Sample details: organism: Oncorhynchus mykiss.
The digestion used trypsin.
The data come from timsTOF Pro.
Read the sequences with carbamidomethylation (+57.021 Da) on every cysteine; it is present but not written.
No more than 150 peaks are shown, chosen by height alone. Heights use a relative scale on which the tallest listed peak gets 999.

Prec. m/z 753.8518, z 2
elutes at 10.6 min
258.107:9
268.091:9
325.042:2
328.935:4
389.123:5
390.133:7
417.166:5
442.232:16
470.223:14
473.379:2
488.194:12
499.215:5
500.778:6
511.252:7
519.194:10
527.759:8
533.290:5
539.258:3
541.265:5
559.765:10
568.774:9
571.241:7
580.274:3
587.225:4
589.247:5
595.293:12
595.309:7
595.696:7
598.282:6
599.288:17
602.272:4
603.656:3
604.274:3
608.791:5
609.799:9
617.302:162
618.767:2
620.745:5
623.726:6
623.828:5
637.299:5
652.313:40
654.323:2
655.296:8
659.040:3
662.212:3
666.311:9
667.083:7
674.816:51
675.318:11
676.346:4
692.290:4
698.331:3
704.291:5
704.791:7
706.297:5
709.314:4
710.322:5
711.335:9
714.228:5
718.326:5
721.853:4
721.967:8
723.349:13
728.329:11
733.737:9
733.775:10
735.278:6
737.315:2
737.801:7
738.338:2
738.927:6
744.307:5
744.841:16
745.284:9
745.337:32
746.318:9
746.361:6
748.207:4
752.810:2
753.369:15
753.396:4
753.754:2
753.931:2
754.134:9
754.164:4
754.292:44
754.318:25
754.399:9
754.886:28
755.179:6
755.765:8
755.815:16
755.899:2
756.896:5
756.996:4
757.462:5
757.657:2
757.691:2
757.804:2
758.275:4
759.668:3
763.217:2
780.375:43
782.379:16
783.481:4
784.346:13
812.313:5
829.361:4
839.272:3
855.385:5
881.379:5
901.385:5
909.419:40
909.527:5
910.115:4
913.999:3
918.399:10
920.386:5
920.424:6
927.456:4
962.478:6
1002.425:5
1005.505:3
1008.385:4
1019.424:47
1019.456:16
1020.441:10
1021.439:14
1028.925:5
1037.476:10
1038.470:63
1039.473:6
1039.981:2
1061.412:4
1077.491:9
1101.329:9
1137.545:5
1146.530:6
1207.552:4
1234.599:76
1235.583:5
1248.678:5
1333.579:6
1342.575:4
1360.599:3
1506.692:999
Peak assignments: int EGA (258.107) | a5+ (442.232) | b5+ (470.223) | int PVQEG (511.252) | y11-H2O++ (559.765) | y11++ (568.774) | b6-H2O+ (580.274) | y5+ (595.293) | b6+ (598.282) | y12-NH3++ (608.791) | y12++ (617.302) | y6+ (652.313) | y13-NH3++ (666.311) | y13++ (674.816) | y13++ iso1 (675.318) | b7-H2O+ (709.314) | y7+ (723.349) | precursor-H2O++ (744.841) | precursor-NH3++ (745.337) | y8+ (780.375) | b8+ (784.346) | b9+ (855.385) | y9+ (909.419) | y10-H2O+ (1019.456) | y10-NH3+ (1020.441) | y10+ (1037.476) | precursor+ (1506.692)
Proposed peptides:
  SADPVQEGAGPEGHR 99%
Elemental formula: C61H95N21O24
Calculated mass: 1505.6859 Da
Bond coverage: 9 of 14
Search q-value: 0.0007
Neutral mass: 1505.689 Da